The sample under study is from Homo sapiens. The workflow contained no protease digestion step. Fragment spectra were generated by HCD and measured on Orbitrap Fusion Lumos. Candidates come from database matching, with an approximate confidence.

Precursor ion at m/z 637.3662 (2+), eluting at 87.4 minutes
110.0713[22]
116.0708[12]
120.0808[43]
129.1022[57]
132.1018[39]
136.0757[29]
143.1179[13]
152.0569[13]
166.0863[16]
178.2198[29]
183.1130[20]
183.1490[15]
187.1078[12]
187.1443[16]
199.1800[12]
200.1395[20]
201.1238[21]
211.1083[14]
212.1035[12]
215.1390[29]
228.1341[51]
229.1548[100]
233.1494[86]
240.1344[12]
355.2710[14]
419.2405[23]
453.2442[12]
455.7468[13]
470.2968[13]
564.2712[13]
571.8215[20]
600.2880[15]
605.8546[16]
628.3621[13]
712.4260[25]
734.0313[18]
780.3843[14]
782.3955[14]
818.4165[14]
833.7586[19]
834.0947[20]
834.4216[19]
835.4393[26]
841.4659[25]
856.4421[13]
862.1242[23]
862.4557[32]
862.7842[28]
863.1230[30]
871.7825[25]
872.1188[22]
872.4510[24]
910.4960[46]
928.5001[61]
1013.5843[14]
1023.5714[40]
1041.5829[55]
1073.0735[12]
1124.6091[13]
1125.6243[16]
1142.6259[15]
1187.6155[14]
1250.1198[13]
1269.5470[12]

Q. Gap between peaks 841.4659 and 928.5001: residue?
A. They sit 87.0342 apart, and that matches serine (S) (residue mass 87.0320).

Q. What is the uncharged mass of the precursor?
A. 1272.718 Da, which is the difference m/z − 1.00728 multiplied by 2.

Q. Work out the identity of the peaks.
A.
y1 +L 132.10
y2 +T 233.15
b3 +KLL 355.27
b4 +D 470.30
b6 +EI 712.43
b7 +E 841.47
b8 +S 928.50
b9 +L 1041.58
b10 +T 1142.63
b10++ 571.82
y2-H2O 215.14
b8-H2O 910.50
b8-H2O++ 455.75
b9-H2O 1023.57
b10-H2O 1124.61
a9 1013.58
precursor-H2O++ 628.36

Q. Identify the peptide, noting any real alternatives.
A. KLLDEIESLTL
Estimated confidence: high

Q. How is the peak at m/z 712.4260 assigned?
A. Peak at m/z 712.4260, assigned b6: the first 6 residues (KLLDEI), charge 1+.

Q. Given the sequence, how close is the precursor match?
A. From the calculated m/z, 637.3661, an error of +0.1 ppm follows.

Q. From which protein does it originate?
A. Rab11 family-interacting protein 3 (RAB11FIP3, O75154), residues 578 to 588.

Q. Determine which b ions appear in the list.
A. b3, b4, b6, b7, b8, b9 and b10.